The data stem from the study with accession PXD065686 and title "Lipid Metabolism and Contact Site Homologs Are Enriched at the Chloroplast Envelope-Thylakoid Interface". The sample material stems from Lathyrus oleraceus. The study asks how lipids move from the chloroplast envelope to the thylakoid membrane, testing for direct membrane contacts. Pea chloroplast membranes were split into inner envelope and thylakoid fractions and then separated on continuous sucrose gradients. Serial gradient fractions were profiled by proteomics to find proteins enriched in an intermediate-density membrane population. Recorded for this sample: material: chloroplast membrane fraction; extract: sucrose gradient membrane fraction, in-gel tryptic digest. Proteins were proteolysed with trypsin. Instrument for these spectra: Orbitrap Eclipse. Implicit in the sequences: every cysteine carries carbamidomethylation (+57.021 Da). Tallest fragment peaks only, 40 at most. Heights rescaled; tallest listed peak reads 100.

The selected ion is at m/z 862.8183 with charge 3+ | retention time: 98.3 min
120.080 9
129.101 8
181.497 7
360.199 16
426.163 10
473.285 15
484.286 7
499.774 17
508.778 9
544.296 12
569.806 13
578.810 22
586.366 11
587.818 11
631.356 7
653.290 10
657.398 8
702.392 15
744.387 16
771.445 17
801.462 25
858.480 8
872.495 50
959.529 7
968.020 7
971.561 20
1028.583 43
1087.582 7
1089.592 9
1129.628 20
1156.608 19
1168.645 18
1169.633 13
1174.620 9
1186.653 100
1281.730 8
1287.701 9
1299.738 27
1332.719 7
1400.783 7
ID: NGAKLFAVGTGASLIGTGVTNALINAR
How sure: 99%
Molecular formula: C113H192N34O35 | Precursor mass error: +1.6 ppm | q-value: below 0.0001 | Source protein: Protein RETICULATA-RELATED 4 (KIW84_074924, A0A9D5A168) | Organism: Pisum sativum | Measured neutral mass: 2585.433 Da | Order not shown by the fragments: N1-L5, N25-R27
Annotation: Imm-F (120.08), y3 (360.20), y4 (473.29), b5 (484.29), b11-18^2 (499.77), b11^2 (508.78), b12^2 (544.30), b13-18^2 (578.81), y5 (586.37), b13^2 (587.82), b6 (631.36), y6 (657.40), b7 (702.39), y7 (771.45), b8 (801.46), b9 (858.48), y8 (872.50), b10 (959.53), y9 (971.56), y10 (1028.58), b12 (1087.58), y11 (1129.63), b13-18 (1156.61), y12-18 (1168.65), y12-17 (1169.63), b13 (1174.62), y12 (1186.65), y13-18 (1281.73), b14 (1287.70), y13 (1299.74), b15 (1400.78)